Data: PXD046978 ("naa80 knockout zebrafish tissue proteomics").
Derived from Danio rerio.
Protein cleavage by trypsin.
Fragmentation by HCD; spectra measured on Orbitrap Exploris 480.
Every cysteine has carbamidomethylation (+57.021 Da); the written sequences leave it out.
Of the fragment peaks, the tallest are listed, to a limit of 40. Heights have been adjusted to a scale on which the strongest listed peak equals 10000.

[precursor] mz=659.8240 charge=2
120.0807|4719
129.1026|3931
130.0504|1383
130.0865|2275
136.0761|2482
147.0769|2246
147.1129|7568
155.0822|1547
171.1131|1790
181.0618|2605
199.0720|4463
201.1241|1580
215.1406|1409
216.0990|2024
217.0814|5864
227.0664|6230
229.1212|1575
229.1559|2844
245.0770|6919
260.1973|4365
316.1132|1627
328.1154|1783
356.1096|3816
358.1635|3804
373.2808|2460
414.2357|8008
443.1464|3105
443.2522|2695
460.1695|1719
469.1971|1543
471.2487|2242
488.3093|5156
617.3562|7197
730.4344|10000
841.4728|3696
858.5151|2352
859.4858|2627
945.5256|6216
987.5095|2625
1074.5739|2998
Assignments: y(1)-H2O = 129.1026; y(1)-NH3 = 130.0865; y(1) = 147.1129; internal-SQ = 216.0990; a(2) = 217.0814; b(2)-H2O = 227.0664; b(2) = 245.0770; y(2) = 260.1973; b(3)-H2O = 356.1096; internal-LED = 358.1635; y(3) = 373.2808; internal-DESQ = 460.1695; internal-LEDI = 471.2487; y(4) = 488.3093; y(5) = 617.3562; y(6) = 730.4344; y(7)-NH3 = 841.4728; y(8) = 945.5256; y(9) = 1074.5739
Proposed sequence: EDESQLEDIIK [99%]
Mods: none
Calculated mass: 1317.6300 Da
Mass error: +2.6 ppm
Explained intensity: 62%
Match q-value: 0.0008
Protein match: 2-hydroxyacyl-CoA lyase 2 (ilvbl, Q6NV04)